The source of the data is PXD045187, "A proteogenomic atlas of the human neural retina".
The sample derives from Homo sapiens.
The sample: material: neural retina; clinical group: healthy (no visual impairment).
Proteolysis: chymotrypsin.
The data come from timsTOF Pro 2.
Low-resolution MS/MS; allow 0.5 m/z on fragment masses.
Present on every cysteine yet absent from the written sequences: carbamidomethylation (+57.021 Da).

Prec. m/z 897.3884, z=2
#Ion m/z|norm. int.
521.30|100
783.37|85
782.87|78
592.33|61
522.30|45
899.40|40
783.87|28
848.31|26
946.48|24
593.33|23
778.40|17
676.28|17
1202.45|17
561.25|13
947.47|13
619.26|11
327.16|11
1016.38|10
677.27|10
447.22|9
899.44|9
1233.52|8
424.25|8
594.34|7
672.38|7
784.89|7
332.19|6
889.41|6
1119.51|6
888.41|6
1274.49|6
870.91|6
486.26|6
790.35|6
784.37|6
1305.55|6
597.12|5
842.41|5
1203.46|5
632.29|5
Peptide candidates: {"NDPYADGDPAWAPKNY": "99%"}
PTMs: none; Precursor mass error: -3.9 ppm; Share of listed intensity explained: 63%; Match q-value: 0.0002; Taxon: Homo sapiens; Order taken from the database: N1-D2, Y4-A5, G7-D8, P9-A10, K14-Y16
Peak annotations:
  327.16 b3
  424.25 y3
  521.30 y4
  522.30 y4 isotope
  561.25 b5
  592.33 y5
  593.33 y5 isotope
  676.28 b6
  778.40 y6
  782.87 y14++
  848.31 b8
  888.41 parent-H2O++
  946.48 y8
  947.47 y8 isotope
  1016.38 b10
  1202.45 b11
  1203.46 b11 isotope
  1233.52 y11